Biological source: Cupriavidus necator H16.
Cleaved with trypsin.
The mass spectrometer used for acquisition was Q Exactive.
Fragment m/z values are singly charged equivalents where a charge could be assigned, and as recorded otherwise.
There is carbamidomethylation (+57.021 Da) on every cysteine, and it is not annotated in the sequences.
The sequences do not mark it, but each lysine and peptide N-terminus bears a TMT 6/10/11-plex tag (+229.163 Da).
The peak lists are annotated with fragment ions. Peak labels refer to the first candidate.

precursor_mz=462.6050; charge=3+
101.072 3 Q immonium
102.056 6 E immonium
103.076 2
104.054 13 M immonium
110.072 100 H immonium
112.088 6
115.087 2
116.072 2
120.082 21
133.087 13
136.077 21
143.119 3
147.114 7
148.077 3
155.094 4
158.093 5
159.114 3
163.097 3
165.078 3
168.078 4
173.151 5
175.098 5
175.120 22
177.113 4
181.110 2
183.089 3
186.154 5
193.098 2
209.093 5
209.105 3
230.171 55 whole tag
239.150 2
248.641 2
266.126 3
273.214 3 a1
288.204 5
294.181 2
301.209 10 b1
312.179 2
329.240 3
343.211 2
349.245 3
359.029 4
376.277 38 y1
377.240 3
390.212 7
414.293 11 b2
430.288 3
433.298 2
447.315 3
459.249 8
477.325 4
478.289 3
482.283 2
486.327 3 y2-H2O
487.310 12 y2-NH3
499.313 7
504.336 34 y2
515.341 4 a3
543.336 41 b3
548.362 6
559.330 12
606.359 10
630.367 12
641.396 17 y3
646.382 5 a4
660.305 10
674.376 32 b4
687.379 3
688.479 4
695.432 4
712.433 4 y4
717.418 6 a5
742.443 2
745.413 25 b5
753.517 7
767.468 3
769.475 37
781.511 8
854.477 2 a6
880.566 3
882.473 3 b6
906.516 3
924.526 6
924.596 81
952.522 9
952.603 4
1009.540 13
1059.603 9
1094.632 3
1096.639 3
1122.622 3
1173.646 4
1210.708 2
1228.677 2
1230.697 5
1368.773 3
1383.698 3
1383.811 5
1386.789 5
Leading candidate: ALEMAHQK (99%)
PTMs: only the fixed ones; Elemental formula: C55[13C]8H106N14[15N]2O16S; Error: +2.1 ppm; Matched intensity: 45%; Bond coverage: 7 of 7; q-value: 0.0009; From protein: Glutathione hydrolase proenzyme (ggt, Q0KCN2); Taxon: Cupriavidus necator; Measured neutral mass: 1384.793 Da